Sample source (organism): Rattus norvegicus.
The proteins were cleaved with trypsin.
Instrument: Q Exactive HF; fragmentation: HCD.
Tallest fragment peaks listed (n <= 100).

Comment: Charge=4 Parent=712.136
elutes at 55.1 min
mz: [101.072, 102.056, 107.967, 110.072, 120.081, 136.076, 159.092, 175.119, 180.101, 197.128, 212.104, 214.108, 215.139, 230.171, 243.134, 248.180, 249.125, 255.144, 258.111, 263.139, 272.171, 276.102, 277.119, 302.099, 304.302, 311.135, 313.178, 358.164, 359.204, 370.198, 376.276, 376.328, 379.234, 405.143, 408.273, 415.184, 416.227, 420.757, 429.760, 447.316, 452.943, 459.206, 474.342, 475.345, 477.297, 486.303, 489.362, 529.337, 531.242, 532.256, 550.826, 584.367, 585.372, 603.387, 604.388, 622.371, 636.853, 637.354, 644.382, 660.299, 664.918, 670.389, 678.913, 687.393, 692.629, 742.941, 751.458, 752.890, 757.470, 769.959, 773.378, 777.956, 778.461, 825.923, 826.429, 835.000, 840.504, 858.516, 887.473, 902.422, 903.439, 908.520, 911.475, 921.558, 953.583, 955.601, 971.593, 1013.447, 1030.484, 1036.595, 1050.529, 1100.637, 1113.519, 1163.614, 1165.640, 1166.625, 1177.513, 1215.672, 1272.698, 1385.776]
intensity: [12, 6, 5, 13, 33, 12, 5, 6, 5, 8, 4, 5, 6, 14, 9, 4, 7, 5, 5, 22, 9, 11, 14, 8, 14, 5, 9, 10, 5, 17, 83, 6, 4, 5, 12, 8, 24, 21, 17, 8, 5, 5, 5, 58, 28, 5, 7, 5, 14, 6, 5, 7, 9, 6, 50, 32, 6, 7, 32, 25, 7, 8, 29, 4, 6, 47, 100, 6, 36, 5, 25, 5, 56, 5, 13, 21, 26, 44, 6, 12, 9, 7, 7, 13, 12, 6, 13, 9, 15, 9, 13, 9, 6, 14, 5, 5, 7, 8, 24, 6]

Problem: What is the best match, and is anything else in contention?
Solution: [TMT6plex]-LK[TMT6plex]DLEEGIQALM[Oxidation]QELEDGSPR
Est. probability: 99%

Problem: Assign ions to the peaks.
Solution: 175.119: y1, 272.171: y2, 359.204: y3, 416.227: y4, 660.299: y6, 773.378: y7, 902.422: y8, 1030.484: y9, 1177.513: y10, 408.273: b3(2+), 529.337: b5(2+), 622.371: b7(2+), 678.913: b8(2+), 742.941: b9(2+), 778.461: b10(2+), 835.000: b11(2+), 908.520: b12(2+), 255.144: y2-NH3, 1013.447: y9-NH3, 1113.519: y10-CH4SO, 302.099: int. EDG, 358.164: int. DLE, 405.143: int. M[Oxidation]QE, 415.184: int. LEDG, 101.072: Imm-Q, 102.056: Imm-E, 230.171: tag ion

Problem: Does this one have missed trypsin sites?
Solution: Missed sites: 1, after K2.

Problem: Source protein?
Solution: Somatotropin (Gh1, P01244), residues 138 to 158.